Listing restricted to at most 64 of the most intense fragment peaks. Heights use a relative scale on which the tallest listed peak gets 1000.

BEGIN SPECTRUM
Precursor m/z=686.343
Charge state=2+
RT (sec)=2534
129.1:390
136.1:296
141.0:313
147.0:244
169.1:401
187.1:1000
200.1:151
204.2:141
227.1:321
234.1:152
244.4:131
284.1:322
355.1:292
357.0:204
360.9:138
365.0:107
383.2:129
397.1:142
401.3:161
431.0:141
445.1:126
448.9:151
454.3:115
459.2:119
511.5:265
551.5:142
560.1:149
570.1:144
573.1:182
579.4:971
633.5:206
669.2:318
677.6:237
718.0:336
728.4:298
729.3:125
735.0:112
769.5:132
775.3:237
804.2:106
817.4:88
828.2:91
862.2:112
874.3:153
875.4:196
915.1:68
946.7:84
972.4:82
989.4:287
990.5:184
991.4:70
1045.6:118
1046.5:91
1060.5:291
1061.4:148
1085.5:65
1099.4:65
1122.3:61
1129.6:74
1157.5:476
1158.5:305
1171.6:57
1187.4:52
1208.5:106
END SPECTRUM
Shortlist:
1. TLPADVQSYYSK 99%
Modified residues: none
Monoisotopic mass: 1370.6718 Da
Explained intensity: 51%
Cleavages seen: 9 of 11
Fragment matches:
129.1: y1-H2O+
136.1: imm(Y)
147.0: y1+
187.1: a2+
234.1: y2+
284.1: a3+
355.1: a4+
383.2: b4+
397.1: y3+
560.1: y4+
579.4: y10++
677.6: precursor-H2O++
775.3: y6+
874.3: y7+
972.4: y8-NH3+
989.4: y8+
990.5: y8+ isotope
1060.5: y9+
1061.4: y9+ isotope
1157.5: y10+
1158.5: y10+ isotope
1208.5: b11-NH3+

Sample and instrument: Material from Xenopus laevis was analysed. Experimental condition: material: egg extract; extract: biotinylated H3.3 N-terminal tail peptide pull-down, streptavidin beads. Digest: trypsin. The mass spectrometer used was Orbitrap Fusion, with HCD as the fragmentation method. Fragment masses are of low resolution, good to about 0.5 m/z.